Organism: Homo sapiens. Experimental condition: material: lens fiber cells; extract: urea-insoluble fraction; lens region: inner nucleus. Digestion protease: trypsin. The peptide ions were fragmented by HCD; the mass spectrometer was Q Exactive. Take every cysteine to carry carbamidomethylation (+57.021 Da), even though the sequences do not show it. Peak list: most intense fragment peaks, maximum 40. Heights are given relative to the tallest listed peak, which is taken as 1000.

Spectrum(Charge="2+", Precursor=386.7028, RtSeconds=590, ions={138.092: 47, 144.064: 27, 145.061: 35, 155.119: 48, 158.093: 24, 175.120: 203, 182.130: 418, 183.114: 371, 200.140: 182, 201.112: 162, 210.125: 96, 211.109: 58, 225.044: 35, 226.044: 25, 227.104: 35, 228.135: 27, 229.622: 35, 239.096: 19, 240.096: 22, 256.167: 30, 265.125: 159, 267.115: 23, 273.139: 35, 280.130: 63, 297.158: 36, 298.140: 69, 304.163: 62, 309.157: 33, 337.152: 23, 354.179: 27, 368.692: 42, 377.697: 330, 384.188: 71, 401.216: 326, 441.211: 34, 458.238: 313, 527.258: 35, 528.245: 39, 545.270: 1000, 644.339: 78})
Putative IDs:
1) QVSGPER (confidence 99%)
Chemical formula: C31H53N11O12
Monoisotopic mass: 771.3875 Da
Mass error: +4.6 ppm
Bonds covered: 6 of 6
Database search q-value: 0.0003
Source protein: Alpha-crystallin B chain (CRYAB, P02511)
Position in protein: 151-157
Neutral mass: 771.391 Da
Residues whose order the peaks leave open: none
Annotated peaks: 145.061 (internal SG); 158.093 (y1-NH3); 175.120 (y1); 200.140 (a2); 210.125 (b2-H2O); 211.109 (b2-NH3); 227.104 (internal PE); 228.135 (b2); 229.622 (y4^2); 273.139 (y5^2); 297.158 (b3-H2O); 298.140 (b3-NH3); 304.163 (y2); 354.179 (b4-H2O); 377.697 (precursor-H2O^2); 384.188 (y3-NH3); 401.216 (y3); 441.211 (y4-NH3); 458.238 (y4); 527.258 (y5-H2O); 528.245 (y5-NH3); 545.270 (y5); 644.339 (y6)